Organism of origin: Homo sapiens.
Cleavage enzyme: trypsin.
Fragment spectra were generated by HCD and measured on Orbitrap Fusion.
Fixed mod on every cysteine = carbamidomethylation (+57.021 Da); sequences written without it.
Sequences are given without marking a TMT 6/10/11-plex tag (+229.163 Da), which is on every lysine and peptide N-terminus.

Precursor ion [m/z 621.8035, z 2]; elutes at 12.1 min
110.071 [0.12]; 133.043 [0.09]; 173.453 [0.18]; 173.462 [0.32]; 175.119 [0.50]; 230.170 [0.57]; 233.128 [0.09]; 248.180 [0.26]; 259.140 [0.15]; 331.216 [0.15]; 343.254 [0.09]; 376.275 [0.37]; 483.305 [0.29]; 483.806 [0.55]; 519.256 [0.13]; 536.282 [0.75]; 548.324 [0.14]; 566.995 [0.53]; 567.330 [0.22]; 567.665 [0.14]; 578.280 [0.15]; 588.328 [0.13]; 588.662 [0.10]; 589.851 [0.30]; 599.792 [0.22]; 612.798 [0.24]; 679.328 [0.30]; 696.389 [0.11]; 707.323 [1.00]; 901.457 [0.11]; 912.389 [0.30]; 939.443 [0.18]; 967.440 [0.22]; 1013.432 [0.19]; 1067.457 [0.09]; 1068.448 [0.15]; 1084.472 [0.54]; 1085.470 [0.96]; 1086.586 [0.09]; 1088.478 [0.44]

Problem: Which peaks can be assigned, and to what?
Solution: b4 at 707.323 | y4 at 536.282 | whole tag at 230.170 | y1 at 175.119 | y7 at 912.389 | a4 at 679.328 | parent-H2O^2+ at 612.798 | b6 at 967.440 | a6 at 939.443 | b1 at 331.216 | b3 at 578.280 | y2-NH3 at 259.140 | y4-NH3 at 519.256 | C(cam) immonium at 133.043

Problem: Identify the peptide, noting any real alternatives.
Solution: TSCEPYTR (almost certain, 99%)

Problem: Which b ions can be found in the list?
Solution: b1, b3, b4 and b6.